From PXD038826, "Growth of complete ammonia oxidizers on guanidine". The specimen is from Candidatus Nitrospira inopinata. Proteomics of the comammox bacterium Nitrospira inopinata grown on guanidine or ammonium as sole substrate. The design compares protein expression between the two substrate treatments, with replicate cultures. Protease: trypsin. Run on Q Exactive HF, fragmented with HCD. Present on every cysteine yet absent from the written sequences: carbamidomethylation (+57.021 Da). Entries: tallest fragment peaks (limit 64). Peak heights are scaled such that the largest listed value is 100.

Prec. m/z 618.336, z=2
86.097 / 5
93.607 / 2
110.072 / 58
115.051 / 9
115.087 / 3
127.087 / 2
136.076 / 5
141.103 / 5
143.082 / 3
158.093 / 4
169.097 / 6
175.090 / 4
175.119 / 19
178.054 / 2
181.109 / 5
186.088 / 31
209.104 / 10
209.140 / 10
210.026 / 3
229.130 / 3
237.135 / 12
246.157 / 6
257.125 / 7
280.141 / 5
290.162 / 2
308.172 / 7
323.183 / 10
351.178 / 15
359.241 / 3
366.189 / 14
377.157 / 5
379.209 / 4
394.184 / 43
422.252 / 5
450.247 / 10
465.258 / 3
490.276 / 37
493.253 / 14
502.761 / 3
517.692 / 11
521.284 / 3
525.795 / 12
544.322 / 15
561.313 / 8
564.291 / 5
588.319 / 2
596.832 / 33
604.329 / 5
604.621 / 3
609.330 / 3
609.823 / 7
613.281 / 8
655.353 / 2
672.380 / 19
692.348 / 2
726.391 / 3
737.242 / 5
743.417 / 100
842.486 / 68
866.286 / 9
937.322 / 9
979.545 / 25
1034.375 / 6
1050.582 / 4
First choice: [Carbamyl]-AAAHVAQGQIAR
Conf.: 0.90
Formula: C51H86N20O16
Calculated mass: 1234.6531 Da
Bond coverage: 10 of 11
Protein: MotA/TolQ/ExbB proton channel family protein (NITINOP_1944, A0A0S4KWX3)
Position in protein: 116-127
Species: Candidatus Nitrospira
Peak labels:
Imm-L/I 86.097
Imm-H 110.072
b1 115.051
internal AA-CO 115.087
internal AA 143.082
a2 158.093
y1 175.119
internal AH-CO 181.109
b2 186.088
internal AH 209.104
internal HV-CO 209.140
a3 229.130
internal HV 237.135
y2 246.157
b3 257.125
internal AAH 280.141
internal AHV 308.172
y3 359.241
a4 366.189
internal AAHV 379.209
b4 394.184
a5 465.258
y9^2 490.276
b5 493.253
y10^2 525.795
y5 544.322
y11^2 561.313
b6 564.291
precursor-H2O^2 609.330
precursor-NH3^2 609.823
y6-NH3 655.353
y6 672.380
b7 692.348
y7-NH3 726.391
y7 743.417
y8 842.486
y9 979.545
y10 1050.582